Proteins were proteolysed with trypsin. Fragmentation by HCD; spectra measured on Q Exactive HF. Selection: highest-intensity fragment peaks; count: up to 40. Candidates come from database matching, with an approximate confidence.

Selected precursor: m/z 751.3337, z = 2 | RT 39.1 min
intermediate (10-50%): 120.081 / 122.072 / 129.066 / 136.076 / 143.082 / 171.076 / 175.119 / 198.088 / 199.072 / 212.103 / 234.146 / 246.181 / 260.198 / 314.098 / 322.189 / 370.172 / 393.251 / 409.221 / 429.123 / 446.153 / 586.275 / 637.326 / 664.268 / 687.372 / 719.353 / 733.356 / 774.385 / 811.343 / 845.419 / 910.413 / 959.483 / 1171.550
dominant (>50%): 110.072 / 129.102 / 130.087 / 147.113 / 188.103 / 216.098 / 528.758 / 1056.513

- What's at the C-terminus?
  It is lysine (K).

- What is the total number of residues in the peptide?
  The peptide has 13 residues.

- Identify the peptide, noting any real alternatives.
  1. NTDDPNAHDEFVK - 99%

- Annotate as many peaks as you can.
  imm H at 110.072; imm F at 120.081; y1-H2O at 129.102; y1-NH3 at 130.087; y1 at 147.113; a2 at 188.103; b2-H2O at 198.088; b2-NH3 at 199.072; internal-PN at 212.103; b2 at 216.098; y2 at 246.181; b3-NH3 at 314.098; y3 at 393.251; b4-NH3 at 429.123; b4 at 446.153; y9^2 at 528.758; y10^2 at 586.275; y5 at 637.326; internal-PNAHDE at 664.268; y6 at 774.385; y7 at 845.419; y9 at 1056.513; y10 at 1171.550

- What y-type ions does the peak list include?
  y1, y2, y3, y5, y6, y7, y9 and y10.